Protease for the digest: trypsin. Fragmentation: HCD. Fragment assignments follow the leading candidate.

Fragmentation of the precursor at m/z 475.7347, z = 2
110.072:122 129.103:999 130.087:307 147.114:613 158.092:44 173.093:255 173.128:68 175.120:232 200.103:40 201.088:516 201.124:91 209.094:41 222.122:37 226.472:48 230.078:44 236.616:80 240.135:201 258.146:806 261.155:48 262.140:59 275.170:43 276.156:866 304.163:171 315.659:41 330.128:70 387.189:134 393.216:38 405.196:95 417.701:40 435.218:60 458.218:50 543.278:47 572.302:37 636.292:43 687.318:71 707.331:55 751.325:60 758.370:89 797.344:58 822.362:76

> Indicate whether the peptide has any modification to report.
Modified: yes (oxidation on M6).

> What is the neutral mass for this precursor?
With 1.00728 as the proton mass, (m/z − 1.00728) × 2 = 949.455 Da.

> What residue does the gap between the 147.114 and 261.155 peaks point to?
A difference of 114.041 is observed; it matches asparagine (N), residue mass 114.043.

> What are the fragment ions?
129.103 -> y1-H2O | 147.114 -> y1 | 130.087 -> y1-NH3 | 822.362 -> y7 | 751.325 -> y6 | 261.155 -> y2 | 543.278 -> b5 | 636.292 -> y5 | 572.302 -> y5-CH4SO

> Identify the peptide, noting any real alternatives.
KADIDM[Oxidation]NK
How sure: very high
Not ruled out: -